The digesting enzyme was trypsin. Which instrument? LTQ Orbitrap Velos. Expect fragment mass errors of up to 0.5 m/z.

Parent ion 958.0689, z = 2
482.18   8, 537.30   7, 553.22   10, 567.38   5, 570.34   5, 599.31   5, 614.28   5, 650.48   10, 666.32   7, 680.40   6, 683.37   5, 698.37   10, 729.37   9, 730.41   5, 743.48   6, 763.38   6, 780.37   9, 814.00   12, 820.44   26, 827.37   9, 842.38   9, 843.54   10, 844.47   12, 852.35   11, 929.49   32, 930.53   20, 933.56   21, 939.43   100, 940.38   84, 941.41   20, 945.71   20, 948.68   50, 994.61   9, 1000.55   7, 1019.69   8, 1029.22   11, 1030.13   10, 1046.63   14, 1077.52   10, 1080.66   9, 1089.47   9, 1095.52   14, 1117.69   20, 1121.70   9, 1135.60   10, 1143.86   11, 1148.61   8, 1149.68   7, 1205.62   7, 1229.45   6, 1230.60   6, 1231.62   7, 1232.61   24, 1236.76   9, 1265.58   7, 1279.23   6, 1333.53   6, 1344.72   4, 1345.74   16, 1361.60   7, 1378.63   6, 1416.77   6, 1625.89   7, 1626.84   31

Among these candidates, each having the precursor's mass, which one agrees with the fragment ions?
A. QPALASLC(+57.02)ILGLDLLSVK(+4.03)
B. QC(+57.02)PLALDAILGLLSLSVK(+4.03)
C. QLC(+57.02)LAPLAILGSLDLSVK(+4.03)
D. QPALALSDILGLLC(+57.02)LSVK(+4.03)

B fits best. A count of matched b and y ions gives 0 for A, 17 for B, 2 for C and 0 for D.

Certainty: 99%
Peak assignments: b4-NH3+ 482.18, y5+ 537.30, b5-NH3+ 553.22, b5+ 570.34, y6+ 650.48, b6-NH3+ 666.32, b6+ 683.37, y7+ 763.38, b7-H2O+ 780.37, y16++ 814.00, y8+ 820.44, b8-NH3+ 852.35, y9+ 933.56, parent-H2O++ 948.68, y10+ 1046.63, b10-H2O+ 1077.52, b10+ 1095.52, y11+ 1117.69, b11-NH3+ 1135.60, y12+ 1232.61, b12+ 1265.58, y13+ 1345.74, b13-NH3+ 1361.60, b13+ 1378.63, y14+ 1416.77, y16+ 1626.84